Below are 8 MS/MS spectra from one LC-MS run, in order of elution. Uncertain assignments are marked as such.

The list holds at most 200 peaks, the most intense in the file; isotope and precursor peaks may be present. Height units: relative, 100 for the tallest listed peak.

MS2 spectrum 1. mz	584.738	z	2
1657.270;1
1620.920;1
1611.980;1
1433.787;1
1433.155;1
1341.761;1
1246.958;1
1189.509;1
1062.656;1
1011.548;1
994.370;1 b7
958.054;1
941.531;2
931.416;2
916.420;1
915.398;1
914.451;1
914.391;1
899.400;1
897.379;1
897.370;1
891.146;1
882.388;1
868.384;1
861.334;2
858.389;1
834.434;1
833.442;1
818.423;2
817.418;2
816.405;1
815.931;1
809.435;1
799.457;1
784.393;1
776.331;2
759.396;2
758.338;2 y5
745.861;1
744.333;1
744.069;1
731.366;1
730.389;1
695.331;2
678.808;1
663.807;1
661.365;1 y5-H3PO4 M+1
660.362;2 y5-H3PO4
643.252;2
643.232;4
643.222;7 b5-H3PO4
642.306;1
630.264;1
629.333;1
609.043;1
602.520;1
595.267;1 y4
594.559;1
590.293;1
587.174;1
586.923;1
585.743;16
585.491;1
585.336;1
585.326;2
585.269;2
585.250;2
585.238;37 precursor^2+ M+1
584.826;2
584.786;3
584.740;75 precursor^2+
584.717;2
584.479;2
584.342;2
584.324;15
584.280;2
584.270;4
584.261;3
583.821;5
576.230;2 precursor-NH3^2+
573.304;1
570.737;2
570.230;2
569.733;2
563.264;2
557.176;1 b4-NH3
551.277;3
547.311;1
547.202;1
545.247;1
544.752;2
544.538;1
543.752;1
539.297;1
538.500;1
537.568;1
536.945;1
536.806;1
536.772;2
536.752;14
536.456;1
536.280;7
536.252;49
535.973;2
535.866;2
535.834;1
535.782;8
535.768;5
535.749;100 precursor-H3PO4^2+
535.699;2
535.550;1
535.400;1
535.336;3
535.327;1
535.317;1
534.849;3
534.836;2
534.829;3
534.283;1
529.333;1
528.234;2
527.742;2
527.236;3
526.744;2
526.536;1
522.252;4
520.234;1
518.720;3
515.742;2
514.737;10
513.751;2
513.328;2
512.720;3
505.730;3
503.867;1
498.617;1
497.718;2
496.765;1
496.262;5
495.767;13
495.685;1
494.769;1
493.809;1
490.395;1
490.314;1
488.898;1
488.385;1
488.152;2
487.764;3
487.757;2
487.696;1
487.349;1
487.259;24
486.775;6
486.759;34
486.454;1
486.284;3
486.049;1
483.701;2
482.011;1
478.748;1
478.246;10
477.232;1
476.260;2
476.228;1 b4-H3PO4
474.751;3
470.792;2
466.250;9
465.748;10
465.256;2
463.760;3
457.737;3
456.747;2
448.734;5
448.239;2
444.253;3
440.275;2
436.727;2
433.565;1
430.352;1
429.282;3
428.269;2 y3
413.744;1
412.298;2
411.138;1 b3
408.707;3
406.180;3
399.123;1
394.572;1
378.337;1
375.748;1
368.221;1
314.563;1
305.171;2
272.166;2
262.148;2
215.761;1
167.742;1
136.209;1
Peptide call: S(ph)RSYS(ph)PRR - 65%; alternatively SRS(ph)YS(ph)PRR - 10%; alternatively S(ph)RSY(ph)SPRR - 5%; alternatively anything else - 20%

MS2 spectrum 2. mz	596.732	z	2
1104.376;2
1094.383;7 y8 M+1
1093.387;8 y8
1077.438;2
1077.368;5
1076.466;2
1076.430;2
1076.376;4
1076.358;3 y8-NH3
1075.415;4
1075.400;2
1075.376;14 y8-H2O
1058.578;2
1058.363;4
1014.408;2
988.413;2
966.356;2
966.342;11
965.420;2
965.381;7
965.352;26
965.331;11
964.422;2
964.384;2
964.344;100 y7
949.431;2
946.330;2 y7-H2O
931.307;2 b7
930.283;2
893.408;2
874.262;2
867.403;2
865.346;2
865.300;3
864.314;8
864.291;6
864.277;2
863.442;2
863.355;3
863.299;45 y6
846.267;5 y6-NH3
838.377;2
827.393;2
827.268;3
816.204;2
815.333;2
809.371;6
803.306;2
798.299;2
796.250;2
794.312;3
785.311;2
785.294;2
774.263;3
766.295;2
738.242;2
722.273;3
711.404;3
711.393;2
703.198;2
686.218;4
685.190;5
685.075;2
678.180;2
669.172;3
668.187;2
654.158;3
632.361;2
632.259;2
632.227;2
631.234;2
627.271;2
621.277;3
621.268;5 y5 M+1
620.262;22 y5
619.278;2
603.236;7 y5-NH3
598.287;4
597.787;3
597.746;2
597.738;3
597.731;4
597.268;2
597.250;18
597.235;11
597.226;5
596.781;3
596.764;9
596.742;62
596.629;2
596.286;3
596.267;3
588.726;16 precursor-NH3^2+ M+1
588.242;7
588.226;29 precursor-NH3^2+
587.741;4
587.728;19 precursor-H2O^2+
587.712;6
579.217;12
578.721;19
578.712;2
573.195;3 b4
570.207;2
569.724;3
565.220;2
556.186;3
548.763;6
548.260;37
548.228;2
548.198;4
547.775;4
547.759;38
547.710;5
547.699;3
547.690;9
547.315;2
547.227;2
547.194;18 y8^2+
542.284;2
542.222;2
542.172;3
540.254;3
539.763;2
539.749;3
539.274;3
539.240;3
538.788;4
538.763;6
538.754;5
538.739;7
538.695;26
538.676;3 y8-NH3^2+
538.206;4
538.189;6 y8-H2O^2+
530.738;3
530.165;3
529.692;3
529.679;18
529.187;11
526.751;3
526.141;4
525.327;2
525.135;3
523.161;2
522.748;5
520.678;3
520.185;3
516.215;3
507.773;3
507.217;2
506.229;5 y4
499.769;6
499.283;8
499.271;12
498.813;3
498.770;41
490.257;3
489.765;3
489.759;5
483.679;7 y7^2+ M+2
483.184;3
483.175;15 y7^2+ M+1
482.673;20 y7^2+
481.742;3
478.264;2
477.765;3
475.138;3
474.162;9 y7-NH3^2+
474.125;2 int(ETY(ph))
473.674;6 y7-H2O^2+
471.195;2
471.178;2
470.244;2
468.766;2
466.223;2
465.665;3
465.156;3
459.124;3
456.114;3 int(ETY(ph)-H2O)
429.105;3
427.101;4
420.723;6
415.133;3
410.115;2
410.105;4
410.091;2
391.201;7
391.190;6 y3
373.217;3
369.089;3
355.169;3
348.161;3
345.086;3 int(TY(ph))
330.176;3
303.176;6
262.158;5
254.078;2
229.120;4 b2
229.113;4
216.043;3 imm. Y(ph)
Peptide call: VETY(ph)NDESR - 99%
Share of listed intensity explained: 32% | Backbone bonds with an ion: 7 of 8 | Protein match: Replication protein A 70 kDa DNA-binding subunit (RPA1, P27694)

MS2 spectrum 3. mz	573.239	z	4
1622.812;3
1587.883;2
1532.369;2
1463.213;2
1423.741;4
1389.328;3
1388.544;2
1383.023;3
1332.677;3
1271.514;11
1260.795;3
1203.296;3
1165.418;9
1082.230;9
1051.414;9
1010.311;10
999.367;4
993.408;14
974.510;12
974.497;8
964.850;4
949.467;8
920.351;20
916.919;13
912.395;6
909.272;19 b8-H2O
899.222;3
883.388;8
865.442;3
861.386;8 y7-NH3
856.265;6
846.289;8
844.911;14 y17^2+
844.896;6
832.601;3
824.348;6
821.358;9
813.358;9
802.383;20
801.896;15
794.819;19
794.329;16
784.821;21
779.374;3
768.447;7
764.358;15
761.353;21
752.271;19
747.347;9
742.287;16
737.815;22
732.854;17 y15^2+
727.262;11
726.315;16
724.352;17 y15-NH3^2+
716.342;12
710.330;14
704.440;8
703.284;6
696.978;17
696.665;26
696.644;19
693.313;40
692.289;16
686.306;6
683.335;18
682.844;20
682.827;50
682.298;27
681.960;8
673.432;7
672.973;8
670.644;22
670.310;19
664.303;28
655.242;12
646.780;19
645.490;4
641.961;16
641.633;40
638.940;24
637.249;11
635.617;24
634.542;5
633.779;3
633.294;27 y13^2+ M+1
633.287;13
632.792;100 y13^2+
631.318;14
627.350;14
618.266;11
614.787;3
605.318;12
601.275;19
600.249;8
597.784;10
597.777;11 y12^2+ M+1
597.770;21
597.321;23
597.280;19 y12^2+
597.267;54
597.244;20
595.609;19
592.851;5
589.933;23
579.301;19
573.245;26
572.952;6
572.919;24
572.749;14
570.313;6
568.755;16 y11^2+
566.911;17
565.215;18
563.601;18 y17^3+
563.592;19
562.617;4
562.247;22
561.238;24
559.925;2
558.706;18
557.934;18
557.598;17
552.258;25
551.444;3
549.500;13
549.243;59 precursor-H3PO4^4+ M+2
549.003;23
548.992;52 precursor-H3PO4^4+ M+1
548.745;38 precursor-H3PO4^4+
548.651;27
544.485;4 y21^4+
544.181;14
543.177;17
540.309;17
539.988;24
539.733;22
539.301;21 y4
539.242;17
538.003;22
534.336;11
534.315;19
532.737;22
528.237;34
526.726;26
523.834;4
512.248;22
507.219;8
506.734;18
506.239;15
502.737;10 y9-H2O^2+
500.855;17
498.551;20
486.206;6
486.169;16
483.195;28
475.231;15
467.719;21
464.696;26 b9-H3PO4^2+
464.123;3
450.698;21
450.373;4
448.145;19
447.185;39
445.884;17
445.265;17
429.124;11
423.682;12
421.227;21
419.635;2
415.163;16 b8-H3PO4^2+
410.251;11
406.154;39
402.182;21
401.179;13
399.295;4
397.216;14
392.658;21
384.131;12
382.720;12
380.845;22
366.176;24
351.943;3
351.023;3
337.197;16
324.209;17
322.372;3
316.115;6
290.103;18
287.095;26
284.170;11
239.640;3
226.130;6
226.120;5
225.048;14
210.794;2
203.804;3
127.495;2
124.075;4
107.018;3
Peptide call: DS(ph)STMSHTVAGGGSGDHSHQVR - 35%; alternatively DSSTMS(ph)HTVAGGGSGDHSHQVR - 20%; alternatively DSS(ph)TMSHTVAGGGSGDHSHQVR - 20%; alternatively DSST(ph)MSHTVAGGGSGDHSHQVR - 15%
Protein match: Protein kinase C iota type (PRKCI, P41743)

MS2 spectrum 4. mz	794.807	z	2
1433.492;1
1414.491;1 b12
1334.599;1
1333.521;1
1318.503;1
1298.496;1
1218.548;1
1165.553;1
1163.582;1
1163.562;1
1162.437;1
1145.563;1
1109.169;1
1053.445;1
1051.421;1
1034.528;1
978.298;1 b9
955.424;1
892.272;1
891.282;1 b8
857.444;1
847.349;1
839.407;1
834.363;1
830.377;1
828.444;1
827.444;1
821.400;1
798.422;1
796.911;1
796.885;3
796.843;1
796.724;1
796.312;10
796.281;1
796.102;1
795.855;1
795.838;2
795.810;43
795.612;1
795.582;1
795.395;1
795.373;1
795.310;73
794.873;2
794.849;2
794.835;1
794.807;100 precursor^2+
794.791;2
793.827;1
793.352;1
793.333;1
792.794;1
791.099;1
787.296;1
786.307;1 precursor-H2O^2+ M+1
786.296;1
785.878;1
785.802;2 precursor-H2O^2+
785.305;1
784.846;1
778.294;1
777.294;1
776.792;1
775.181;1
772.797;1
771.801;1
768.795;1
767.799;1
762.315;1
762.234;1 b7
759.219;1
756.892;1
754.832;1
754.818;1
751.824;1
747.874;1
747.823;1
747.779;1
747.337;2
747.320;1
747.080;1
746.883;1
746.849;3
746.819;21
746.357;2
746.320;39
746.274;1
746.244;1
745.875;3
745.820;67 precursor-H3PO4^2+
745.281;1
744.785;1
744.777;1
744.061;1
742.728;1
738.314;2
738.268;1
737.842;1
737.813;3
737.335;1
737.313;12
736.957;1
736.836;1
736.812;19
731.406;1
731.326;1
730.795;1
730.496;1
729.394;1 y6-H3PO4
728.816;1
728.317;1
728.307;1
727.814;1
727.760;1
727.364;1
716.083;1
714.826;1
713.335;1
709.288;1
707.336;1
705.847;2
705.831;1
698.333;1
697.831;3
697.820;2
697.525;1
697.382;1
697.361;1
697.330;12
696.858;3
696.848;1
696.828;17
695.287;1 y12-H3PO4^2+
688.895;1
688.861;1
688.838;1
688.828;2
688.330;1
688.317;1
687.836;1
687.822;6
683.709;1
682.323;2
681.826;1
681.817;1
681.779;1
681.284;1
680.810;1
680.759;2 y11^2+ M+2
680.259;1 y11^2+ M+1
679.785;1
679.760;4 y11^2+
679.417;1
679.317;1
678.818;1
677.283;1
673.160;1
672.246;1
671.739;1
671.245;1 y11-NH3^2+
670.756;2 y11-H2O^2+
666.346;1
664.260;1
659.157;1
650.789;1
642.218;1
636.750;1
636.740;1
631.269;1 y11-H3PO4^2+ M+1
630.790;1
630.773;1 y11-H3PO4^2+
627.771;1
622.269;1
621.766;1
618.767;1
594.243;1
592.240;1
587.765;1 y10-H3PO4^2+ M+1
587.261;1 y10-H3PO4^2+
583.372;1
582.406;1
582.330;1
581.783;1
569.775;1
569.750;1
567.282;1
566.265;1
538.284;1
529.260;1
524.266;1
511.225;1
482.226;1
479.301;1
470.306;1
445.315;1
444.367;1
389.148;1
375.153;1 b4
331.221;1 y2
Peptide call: TESGY(ph)GSESS(ph)LRR - 65%; alternatively TESGY(ph)GSES(ph)SLRR - 20%; alternatively anything else - 15%
Protein match: Ceramide transfer protein (CERT1, Q9Y5P4)

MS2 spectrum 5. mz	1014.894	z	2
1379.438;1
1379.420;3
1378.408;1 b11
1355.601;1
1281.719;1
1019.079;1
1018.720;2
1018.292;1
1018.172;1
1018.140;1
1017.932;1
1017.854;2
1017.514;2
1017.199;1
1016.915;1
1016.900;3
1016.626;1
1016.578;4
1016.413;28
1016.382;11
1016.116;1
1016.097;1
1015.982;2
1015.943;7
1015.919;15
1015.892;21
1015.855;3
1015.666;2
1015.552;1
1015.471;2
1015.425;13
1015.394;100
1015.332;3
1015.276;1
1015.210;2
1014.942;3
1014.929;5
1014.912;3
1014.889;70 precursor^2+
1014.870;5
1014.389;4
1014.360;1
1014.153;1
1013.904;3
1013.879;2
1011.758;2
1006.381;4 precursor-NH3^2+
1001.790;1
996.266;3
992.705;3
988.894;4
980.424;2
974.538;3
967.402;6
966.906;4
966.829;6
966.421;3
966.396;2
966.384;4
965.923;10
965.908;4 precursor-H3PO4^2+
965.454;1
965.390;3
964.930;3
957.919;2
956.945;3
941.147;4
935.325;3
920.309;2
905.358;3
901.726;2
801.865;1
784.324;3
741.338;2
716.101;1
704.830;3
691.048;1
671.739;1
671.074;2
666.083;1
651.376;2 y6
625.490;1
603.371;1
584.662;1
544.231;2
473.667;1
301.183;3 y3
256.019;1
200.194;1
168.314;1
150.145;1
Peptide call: GY(ph)TSDSEVY(ph)TDHGRPGK - 30%; alternatively GYTS(ph)DSEVY(ph)TDHGRPGK - 5%; alternatively anything else - 65%

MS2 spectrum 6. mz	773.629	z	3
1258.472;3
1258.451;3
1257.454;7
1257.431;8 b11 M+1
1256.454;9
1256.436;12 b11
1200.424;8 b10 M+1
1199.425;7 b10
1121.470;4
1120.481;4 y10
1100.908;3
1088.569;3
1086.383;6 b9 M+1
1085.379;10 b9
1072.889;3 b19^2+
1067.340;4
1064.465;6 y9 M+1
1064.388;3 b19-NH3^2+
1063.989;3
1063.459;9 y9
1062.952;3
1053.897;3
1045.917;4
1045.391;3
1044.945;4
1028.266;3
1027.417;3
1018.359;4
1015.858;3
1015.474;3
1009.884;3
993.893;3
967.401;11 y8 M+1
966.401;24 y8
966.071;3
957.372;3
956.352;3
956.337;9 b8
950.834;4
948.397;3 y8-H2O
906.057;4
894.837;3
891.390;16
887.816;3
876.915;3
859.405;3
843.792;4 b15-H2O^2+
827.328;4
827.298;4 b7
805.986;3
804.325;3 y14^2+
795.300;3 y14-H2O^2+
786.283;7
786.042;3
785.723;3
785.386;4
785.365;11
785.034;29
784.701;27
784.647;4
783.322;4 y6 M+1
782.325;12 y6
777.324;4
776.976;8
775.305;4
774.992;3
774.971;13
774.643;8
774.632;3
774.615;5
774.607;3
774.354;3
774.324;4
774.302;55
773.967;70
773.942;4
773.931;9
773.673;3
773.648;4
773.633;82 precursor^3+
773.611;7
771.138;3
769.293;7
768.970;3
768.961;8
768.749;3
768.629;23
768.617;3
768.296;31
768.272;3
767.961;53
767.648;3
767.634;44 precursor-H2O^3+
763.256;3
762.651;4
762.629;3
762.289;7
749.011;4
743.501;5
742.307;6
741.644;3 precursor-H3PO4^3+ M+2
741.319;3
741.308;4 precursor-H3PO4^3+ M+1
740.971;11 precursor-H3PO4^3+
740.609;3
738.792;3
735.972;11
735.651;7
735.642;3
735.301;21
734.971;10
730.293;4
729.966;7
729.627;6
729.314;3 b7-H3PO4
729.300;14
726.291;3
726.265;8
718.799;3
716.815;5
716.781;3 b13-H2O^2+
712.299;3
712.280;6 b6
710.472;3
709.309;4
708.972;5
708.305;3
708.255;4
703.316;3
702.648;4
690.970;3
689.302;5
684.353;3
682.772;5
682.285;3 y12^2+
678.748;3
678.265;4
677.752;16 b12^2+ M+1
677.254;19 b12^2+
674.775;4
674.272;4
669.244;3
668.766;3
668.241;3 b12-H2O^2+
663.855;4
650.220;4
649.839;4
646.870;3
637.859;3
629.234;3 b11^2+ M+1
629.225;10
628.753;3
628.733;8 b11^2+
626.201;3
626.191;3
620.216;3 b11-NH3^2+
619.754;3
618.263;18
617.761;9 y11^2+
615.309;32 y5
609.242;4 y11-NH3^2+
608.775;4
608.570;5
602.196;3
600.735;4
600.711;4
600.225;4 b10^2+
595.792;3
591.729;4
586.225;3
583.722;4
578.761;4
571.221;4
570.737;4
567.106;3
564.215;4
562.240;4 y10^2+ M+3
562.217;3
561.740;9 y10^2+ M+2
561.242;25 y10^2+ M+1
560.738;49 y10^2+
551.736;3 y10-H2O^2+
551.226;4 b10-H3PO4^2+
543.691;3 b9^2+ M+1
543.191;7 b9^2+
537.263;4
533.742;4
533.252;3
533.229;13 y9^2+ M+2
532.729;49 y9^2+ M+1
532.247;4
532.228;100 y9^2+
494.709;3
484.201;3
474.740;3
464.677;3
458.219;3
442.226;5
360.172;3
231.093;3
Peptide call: T(ph)EARSSDEENGPPSS(ph)PDLDR - 35%; alternatively TEARSS(ph)DEENGPPSS(ph)PDLDR - 25%; alternatively TEARS(ph)SDEENGPPSS(ph)PDLDR - 25%; alternatively anything else - 15%
Protein match: Proline-rich AKT1 substrate 1 (AKT1S1, Q96B36)

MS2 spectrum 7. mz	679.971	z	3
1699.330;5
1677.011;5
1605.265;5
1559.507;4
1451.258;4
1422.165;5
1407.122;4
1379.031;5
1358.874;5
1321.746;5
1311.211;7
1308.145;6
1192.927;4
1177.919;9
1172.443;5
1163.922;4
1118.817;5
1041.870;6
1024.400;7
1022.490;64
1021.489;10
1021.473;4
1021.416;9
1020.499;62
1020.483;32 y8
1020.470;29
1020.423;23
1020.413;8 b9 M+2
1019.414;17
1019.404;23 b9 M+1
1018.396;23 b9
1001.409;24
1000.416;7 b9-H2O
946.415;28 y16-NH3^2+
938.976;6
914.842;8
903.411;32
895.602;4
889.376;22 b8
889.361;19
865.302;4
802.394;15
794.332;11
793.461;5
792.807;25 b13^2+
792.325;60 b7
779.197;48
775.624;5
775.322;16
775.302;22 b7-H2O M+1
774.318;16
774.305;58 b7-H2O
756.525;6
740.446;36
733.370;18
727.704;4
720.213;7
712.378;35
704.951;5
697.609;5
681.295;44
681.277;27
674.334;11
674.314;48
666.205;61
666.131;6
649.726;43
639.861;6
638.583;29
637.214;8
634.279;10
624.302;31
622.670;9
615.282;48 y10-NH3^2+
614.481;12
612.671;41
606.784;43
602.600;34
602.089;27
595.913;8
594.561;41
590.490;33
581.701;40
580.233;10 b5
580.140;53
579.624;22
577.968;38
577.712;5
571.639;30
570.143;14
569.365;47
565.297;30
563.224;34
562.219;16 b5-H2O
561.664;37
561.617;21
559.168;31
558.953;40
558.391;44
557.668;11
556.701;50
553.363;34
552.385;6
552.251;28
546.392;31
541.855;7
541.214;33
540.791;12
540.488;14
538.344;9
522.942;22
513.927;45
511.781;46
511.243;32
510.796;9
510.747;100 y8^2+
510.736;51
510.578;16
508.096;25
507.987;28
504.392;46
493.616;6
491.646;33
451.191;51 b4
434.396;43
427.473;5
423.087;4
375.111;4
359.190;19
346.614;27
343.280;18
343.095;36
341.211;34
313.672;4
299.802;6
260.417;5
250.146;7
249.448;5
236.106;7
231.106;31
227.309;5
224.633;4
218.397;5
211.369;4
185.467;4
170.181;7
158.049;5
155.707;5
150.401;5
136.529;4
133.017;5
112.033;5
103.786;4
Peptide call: ESPHEPDPEPY(ph)EPIPPK - 90%
Share of listed intensity explained: 17% | Backbone bonds with an ion: 6 of 16 | Protein match: Serine/threonine-protein phosphatase 1 regulatory subunit 10 (PPP1R10, Q96QC0)

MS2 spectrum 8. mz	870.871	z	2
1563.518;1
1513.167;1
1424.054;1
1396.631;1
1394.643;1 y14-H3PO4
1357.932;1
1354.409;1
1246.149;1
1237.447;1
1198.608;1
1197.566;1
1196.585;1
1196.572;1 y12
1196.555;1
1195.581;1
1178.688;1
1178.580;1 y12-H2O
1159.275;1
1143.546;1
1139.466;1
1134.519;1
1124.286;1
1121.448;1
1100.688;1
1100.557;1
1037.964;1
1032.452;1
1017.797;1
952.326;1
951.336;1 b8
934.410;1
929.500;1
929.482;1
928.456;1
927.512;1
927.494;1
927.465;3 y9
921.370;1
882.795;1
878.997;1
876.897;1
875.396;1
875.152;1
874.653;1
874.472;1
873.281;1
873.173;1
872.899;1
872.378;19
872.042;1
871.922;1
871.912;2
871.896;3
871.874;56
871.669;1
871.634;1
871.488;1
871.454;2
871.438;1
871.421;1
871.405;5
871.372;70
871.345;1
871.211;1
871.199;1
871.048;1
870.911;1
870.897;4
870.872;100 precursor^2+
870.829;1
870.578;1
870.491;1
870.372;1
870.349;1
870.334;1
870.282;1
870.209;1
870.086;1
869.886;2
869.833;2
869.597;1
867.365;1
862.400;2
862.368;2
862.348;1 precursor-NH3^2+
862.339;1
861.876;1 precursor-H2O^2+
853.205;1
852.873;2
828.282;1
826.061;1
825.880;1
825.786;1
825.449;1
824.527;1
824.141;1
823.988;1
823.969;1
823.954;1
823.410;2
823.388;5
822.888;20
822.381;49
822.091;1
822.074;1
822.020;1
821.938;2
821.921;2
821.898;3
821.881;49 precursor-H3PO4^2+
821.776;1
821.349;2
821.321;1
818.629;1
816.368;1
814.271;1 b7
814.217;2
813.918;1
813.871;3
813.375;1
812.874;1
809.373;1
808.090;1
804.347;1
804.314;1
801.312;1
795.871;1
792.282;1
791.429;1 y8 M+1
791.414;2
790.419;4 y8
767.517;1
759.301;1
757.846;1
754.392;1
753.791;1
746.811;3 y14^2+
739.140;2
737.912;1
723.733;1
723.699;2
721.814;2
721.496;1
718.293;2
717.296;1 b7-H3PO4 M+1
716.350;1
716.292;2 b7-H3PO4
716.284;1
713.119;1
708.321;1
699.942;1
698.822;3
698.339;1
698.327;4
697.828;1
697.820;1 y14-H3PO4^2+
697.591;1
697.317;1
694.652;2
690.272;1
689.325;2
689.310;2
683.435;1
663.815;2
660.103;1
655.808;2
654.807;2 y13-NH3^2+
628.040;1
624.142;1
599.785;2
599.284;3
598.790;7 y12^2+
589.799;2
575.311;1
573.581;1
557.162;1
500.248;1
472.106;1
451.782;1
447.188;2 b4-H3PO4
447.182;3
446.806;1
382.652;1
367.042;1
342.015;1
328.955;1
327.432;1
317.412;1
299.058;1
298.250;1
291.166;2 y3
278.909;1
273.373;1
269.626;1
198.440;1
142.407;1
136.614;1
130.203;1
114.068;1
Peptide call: TFS(ph)EPGDHPGMLTSGK - 90%
Share of listed intensity explained: 32% | Backbone bonds with an ion: 5 of 15 | Protein match: Uridine-cytidine kinase 1 (UCK1, Q9HA47)

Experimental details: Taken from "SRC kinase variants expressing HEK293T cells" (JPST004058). The sample was taken from Homo sapiens. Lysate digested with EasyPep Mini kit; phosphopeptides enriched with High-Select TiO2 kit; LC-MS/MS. Experimental condition: strain: HEK293T; material: cell lysate; extract: TiO2 phosphopeptide enrichment. Cleaved with trypsin.